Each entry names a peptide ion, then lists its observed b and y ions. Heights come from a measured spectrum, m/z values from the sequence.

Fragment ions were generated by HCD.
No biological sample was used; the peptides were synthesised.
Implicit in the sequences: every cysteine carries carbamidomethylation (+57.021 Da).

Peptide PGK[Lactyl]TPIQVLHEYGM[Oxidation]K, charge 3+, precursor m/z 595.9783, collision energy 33
147.113 86 y1
155.081 52 b2
277.153 18 b5²⁺
294.148 12 y2
355.198 69 b3
390.671 24 y6²⁺
397.724 24 b7²⁺
447.258 12 b8²⁺
456.245 100 b4
514.233 43 y4
553.298 76 b5
560.776 13 y9²⁺
643.276 21 y5
665.845 47 y11²⁺
666.382 24 b6
780.334 66 y6
794.441 73 b7
893.419 39 y7
893.509 25 b8
992.487 41 y8
1006.593 24 b9
1120.546 25 y9
1330.682 20 y11

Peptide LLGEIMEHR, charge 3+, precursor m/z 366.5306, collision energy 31
156.593 2 y2²⁺
175.119 28 y1
227.175 8 b2
286.634 8 y4²⁺
312.178 43 y2
343.176 29 y5²⁺
407.697 6 y6²⁺
413.239 2 b4
436.208 67 y7²⁺
441.220 47 y3
492.750 18 y8²⁺
526.324 1 b5
572.261 100 y4
685.345 44 y5
786.407 1 b7
814.388 7 y6
871.409 17 y7

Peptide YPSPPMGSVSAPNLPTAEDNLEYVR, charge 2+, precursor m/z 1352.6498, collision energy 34
175.119 30 y1
261.123 16 b2
348.155 12 b3
437.251 12 y3
566.293 8 y4
793.420 58 y6
908.447 16 y7
1074.492 10 b11
1108.527 11 y9
1130.549 8 y21²⁺
1179.076 50 y22²⁺
1306.627 71 y11
1630.807 100 y14
1701.844 17 y15
1788.876 27 y16

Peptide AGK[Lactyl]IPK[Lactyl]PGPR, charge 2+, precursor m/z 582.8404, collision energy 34
129.066 1 b2
175.119 8 y1
272.172 1 y2
329.182 67 b3
362.211 7 y6²⁺
418.747 1 b7²⁺
418.753 1 y7²⁺
426.246 13 y4
442.266 3 b4
626.362 3 y5
723.415 100 y6
739.435 1 b6
836.488 15 b7
836.499 15 y7
1036.615 1 y8

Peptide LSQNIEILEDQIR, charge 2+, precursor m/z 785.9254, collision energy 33
175.119 20 y1
201.123 30 b2
288.203 17 y2
329.182 13 b3
416.262 2 y3
443.225 46 b4
556.309 7 b5
1015.542 100 y8
1128.626 41 y9

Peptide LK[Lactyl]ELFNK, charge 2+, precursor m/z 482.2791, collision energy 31
147.113 70 y1
261.156 39 y2
261.158 39 y4²⁺
314.207 55 b2
408.224 42 y3
409.226 12 b6²⁺
425.737 8 y6²⁺
443.250 50 b3
521.308 17 y4
556.334 11 b4
650.351 100 y5
703.403 4 b5
817.445 1 b6
850.467 46 y6

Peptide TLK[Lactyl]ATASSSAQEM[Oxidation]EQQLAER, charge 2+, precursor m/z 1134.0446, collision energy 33
175.119 65 y1
304.162 23 y2
375.199 74 y3
415.255 100 b3
486.292 44 b4
488.283 39 y4
616.341 49 y5
744.400 46 y6
1149.521 36 y9
1277.579 36 y10
1348.616 29 y11
1435.648 34 y12
1522.680 48 y13
1609.712 53 y14
1680.749 31 y15

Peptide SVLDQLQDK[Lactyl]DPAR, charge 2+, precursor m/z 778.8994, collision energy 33
175.119 52 y1
187.108 38 b2
300.192 6 b3
343.209 100 y3
387.193 6 y6²⁺
415.219 7 b4
458.236 35 y4
658.352 31 y5
773.379 39 y6
901.437 56 y7
1014.521 41 y8
1142.580 15 y9
1257.607 32 y10
1370.691 16 y11

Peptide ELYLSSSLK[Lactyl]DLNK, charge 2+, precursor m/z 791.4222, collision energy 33
147.113 16 y1
243.134 90 b2
261.156 17 y2
374.240 15 y3
406.197 25 b3
489.267 29 y4
519.281 3 b4
689.383 21 y5
802.467 15 y6
889.499 18 y7
976.531 40 y8
1063.563 100 y9
1176.647 37 y10
1339.710 18 y11

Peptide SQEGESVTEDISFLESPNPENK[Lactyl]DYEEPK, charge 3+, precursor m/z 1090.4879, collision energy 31
147.113 19 y1
187.108 12 y3²⁺
216.098 46 b2
244.166 100 y2
333.161 6 y5²⁺
345.140 22 b3
373.208 34 y3
402.162 2 b4
502.251 15 y4
531.205 14 b5
618.237 10 b6
660.801 72 y10²⁺
665.314 27 y5
717.305 12 b7
717.823 4 y11²⁺
766.349 72 y12²⁺
780.341 34 y6
809.865 33 y13²⁺
818.353 8 b8
874.386 11 y14²⁺
947.395 11 b9
980.457 18 y7
1004.463 4 y16²⁺
1047.979 9 y17²⁺
1094.500 9 y8
1175.506 25 b11
1223.543 7 y9
1262.538 5 b12
1320.595 84 y10
1409.607 11 b13
1434.638 9 y11
1434.651 9 y24²⁺
1522.691 3 b14
1531.691 48 y12
1618.723 12 y13
1651.733 1 b15
1747.766 3 y14

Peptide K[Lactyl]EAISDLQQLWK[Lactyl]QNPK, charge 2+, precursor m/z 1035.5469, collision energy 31
147.113 31 y1
244.166 36 y2
330.166 36 b2
358.208 27 y3
401.203 100 b3
514.287 45 b4
686.383 35 y5
716.346 11 b6
829.430 9 b7
872.462 43 y6
935.489 8 y15²⁺
957.489 3 b8
985.547 11 y7
1085.547 11 b9
1113.605 7 y8
1198.631 2 b10
1241.664 23 y9
1354.748 18 y10
1469.775 5 y11
1556.807 20 y12
1669.891 8 y13
1740.928 10 y14

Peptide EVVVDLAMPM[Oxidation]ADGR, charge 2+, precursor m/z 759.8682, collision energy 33
175.119 100 y1
229.118 80 b2
232.140 30 y2
328.187 39 b3
347.167 6 y3
596.278 8 y11²⁺
662.293 59 y6
793.333 31 y7
864.370 48 y8
977.454 19 y9
1092.481 44 y10
1191.550 28 y11
1290.618 11 y12

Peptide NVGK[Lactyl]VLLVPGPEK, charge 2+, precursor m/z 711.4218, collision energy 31
147.113 9 y1
214.119 31 b2
271.140 4 b3
342.208 4 b6²⁺
373.208 7 y3
430.230 6 y4
471.256 9 b4
525.321 1 b10²⁺
527.282 100 y5
570.325 13 b5
626.351 15 y6
683.409 9 b6
739.435 15 y7
796.493 1 b7
852.519 17 y8
951.587 11 y9
1151.703 1 y10
1208.725 8 y11

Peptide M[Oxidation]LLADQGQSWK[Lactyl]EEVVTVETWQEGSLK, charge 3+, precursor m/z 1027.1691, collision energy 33
147.113 14 y1
260.197 11 y2
261.127 38 b2
347.229 15 y3
374.211 53 b3
404.250 42 y4
424.219 1 y7²⁺
445.248 16 b4
533.293 42 y5
560.275 16 b5
639.322 1 y11²⁺
661.352 30 y6
673.824 13 b11²⁺
688.333 15 b6
738.345 5 b12²⁺
745.355 10 b7
802.867 4 b13²⁺
847.431 43 y7
852.401 3 b14²⁺
873.413 27 b8
948.479 57 y8
960.445 23 b9
1066.514 1 b18²⁺
1077.521 100 y9
1146.525 29 b10
1176.589 48 y10
1260.616 8 y21²⁺
1277.637 89 y11
1346.641 14 b11
1376.706 53 y12
1475.774 13 y13
1604.726 9 b13
1703.795 3 b14
1733.859 5 y15